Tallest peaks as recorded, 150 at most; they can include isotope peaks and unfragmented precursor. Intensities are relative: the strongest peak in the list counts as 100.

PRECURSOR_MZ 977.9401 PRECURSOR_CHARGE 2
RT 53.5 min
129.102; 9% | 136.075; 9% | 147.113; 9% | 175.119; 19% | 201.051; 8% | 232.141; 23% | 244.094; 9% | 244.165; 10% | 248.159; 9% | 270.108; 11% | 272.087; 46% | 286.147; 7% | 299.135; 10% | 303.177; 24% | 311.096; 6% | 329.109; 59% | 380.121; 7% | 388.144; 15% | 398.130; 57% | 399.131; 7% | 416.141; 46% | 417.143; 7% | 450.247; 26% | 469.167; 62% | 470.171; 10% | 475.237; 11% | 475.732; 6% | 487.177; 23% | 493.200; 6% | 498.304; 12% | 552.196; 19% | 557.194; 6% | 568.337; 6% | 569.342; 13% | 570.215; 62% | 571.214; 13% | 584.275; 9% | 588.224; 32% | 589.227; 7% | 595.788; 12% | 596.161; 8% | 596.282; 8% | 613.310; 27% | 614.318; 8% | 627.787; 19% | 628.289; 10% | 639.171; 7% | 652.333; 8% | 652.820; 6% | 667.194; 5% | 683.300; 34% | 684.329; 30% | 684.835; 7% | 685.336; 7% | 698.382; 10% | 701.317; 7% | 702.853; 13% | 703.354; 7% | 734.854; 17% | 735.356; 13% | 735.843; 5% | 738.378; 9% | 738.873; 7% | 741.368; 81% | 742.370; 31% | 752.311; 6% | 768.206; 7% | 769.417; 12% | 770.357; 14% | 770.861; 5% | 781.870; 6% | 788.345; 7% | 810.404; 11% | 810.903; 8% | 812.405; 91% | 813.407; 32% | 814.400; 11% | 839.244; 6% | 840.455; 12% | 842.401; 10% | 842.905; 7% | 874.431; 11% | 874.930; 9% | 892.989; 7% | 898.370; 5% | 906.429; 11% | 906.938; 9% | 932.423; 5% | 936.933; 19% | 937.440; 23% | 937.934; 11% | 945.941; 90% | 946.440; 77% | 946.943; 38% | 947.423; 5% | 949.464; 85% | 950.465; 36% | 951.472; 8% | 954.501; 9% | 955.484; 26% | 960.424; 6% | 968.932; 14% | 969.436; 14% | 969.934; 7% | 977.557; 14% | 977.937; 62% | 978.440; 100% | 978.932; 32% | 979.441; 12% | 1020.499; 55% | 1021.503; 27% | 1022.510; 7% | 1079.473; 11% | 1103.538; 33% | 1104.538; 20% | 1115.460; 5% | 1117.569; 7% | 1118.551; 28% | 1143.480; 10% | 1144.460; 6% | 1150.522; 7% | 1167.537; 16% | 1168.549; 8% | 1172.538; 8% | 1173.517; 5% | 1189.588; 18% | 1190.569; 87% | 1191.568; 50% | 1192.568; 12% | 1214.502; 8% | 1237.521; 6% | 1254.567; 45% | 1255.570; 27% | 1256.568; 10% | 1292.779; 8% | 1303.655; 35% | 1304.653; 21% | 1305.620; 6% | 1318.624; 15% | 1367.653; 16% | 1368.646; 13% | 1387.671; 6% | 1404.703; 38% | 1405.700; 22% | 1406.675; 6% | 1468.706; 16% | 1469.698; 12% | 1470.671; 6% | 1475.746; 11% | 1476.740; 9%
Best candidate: (+27.99)-DGAGSATLSM(+15.99)AHAGAYFAGR
Est. probability: 90%
Competing matches: none close
Modifications: formylation on the N-terminus and oxidation on M10
Elemental formula: C82H123N25O29S
Precursor error: +0.9 ppm
Intensity explained: 79%
Cleavages seen: 18 of 19
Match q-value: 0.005
Protein: Malate dehydrogenase (malate dehydrogenase, A0A097IUL2)
Precursor neutral mass: 1953.866 Da
Order not fixed by the main ion series: G14-A15
Ions assigned:
y1: 175.119
y2: 232.141
y3: 303.177
y4: 450.247
y5: 613.310
y7: 741.368
y8: 812.405
y9: 949.464
y10: 1020.499
y11: 1167.537
y11++: 584.275
y12: 1254.567
y12++: 627.787
y13: 1367.653
y13++: 684.329
y14: 1468.706
y14++: 734.854
y17++: 842.401
y19++: 906.429
b2: 201.051
b3: 272.087
b4: 329.109
b5: 416.141
b6: 487.177
b7: 588.224
b8: 701.317
b9: 788.345
b12: 1143.480
b13: 1214.502
y5-NH3: 596.282
y11-CH4SO: 1103.538
y12-CH4SO: 1190.569
y12-CH4SO++: 595.788
y13-CH4SO: 1303.655
y13-CH4SO++: 652.333
y14-CH4SO: 1404.703
y14-CH4SO++: 702.853
y15-CH4SO: 1475.746
y17-CH4SO++: 810.404
y19-CH4SO++: 874.431
b4-H2O: 311.096
b5-H2O: 398.130
b6-H2O: 469.167
b7-H2O: 570.215
b8-H2O: 683.300
b12-CH4SO: 1079.473
a3: 244.094
a5: 388.144
prec-CH4SO++: 945.941
prec-H2O++: 968.932
prec++: 977.937
immonium Y: 136.075
b5-H2O isotope: 399.131
b5 isotope: 417.143
b6-H2O isotope: 470.171
b7-H2O isotope: 571.214
b7 isotope: 589.227
y5 isotope: 614.318
y12++ isotope: 628.289
y13++ isotope: 684.835
y13++ 2nd isotope: 685.336
y14-CH4SO++ isotope: 703.354
y14++ isotope: 735.356
y7 isotope: 742.370
y17-CH4SO++ isotope: 810.903
y8 isotope: 813.407
y17++ isotope: 842.905
y19-CH4SO++ isotope: 874.930
y19++ isotope: 906.938
prec-CH4SO++ isotope: 946.440
prec-CH4SO++ 2nd isotope: 946.943
y9 isotope: 950.465
y9 2nd isotope: 951.472
prec-H2O++ isotope: 969.436
prec-H2O++ 2nd isotope: 969.934
prec++ isotope: 978.440
y10 isotope: 1021.503
y10 2nd isotope: 1022.510
y11-CH4SO isotope: 1104.538
y11 isotope: 1168.549
y12-CH4SO isotope: 1191.568
y12-CH4SO 2nd isotope: 1192.568
y12 isotope: 1255.570
y12 2nd isotope: 1256.568
y13-CH4SO isotope: 1304.653
y13 isotope: 1368.646
y14-CH4SO isotope: 1405.700
y14 isotope: 1469.698
y15-CH4SO isotope: 1476.740

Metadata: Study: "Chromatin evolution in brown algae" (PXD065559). Sample conditions: organism: Undaria pinnatifida; medium: Provasoli enriched seawater; extract: acid-extracted histones, in-gel trypsin digest; method: Orbitrap Astral, data-dependent acquisition. The digestion used trypsin. The peptide ions were fragmented by HCD.